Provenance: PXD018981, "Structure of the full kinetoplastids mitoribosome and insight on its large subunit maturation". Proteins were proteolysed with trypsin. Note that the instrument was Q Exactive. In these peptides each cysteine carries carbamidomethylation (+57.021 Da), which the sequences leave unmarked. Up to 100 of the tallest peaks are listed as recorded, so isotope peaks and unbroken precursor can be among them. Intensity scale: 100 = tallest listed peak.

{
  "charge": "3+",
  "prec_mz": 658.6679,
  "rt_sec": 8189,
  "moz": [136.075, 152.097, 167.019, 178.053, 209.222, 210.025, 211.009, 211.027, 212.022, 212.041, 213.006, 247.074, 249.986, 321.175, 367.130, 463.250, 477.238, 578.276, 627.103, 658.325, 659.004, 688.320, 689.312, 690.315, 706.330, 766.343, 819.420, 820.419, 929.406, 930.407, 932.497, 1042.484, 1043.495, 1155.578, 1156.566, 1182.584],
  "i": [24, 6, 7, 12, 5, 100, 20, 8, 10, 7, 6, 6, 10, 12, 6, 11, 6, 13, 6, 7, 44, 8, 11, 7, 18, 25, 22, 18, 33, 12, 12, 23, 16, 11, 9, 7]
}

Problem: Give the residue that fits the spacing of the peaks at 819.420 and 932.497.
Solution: The step is 113.077; leucine or isoleucine (L/I) has residue mass 113.084 and matches it.

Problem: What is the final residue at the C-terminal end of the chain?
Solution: Lysine, K.

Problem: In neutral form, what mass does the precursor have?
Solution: Using (m/z − 1.00728) × 3, the mass is 1972.982 Da.

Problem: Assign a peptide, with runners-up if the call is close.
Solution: KMDDYLYLIIQDAASSK [high]

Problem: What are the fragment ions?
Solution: 136.08: immonium Y; 247.07: internal-MD; 321.18: y(3); 463.25: y(5); 578.28: y(6); 688.32: y(7)-H2O; 689.31: y(7)-NH3; 690.32: y(7)-NH3 13C; 706.33: y(7); 766.34: b(6); 819.42: y(8); 820.42: y(8) 13C; 929.41: b(7); 930.41: b(7) 13C; 932.50: y(9); 1042.48: b(8); 1043.50: b(8) 13C; 1155.58: b(9)

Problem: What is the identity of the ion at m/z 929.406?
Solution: mz=929.406; ion=b(7); description=the first 7 residues (KMDDYLY), charge 1+

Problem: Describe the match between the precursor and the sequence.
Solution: Compared with the calculated m/z (658.6678), the error amounts to +0.1 ppm.

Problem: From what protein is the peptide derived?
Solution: Large ribosomal subunit protein mL46 N-terminal domain-containing protein (ECC02_010026, A0A7J6XSA4, Trypanosoma cruzi), residues 233 to 249; the same sequence is also encoded elsewhere (other genes: 3).